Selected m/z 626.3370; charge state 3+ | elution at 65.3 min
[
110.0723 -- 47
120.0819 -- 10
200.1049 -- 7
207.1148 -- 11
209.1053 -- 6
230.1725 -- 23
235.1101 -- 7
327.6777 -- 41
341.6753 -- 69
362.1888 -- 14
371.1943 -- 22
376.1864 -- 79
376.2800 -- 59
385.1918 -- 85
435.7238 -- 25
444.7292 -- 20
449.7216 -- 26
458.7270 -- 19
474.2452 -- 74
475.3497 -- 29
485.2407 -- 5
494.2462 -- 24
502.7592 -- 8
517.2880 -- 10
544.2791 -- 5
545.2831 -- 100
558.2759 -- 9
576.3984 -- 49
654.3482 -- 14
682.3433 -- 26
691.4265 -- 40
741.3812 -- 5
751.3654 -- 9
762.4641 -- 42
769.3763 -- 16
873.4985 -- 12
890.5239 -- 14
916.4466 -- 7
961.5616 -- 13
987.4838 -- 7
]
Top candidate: [+229.1629]-EDAHSFAQADTVK[+229.1629], confident, 99%
Formula: C76[13C]8H131N19[15N]2O27
Error: +8.5 ppm
Backbone bonds with an ion: 11 of 12
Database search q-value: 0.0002
Protein: Chaperone protein HtpG (htpG, Q24VT7)
Protein's organism: Desulfitobacterium hafniense
Fragment ions: immonium H = 110.0723, immonium F = 120.0819, internal AQ = 200.1049, internal SF-CO = 207.1148, internal AH = 209.1053, intact tag = 230.1725, internal SF = 235.1101, b4 2+ = 341.6753, b5-H2O 2+ = 376.1864, y1 = 376.2800, b5 2+ = 385.1918, b6-H2O 2+ = 449.7216, b6 2+ = 458.7270, b2 = 474.2452, y2 = 475.3497, b7-H2O 2+ = 485.2407, b7 2+ = 494.2462, a3 = 517.2880, b3 = 545.2831, b8 2+ = 558.2759, y3 = 576.3984, a4 = 654.3482, b4 = 682.3433, y4 = 691.4265, a5 = 741.3812, b12 2+ = 751.3654, y5 = 762.4641, b5 = 769.3763, y6-NH3 = 873.4985, y6 = 890.5239, b6 = 916.4466, y7 = 961.5616, b7 = 987.4838

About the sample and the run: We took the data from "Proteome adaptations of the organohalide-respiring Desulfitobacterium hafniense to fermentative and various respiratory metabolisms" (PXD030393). Organism of origin: Desulfitobacterium hafniense DCB-2. Sample details: strain: DCB-2; material: cells; extract: OFF-Gel peptide fraction; fraction: 02. Digest: trypsin. Tandem mass spectra were obtained on Orbitrap Fusion Lumos by means of HCD fragmentation.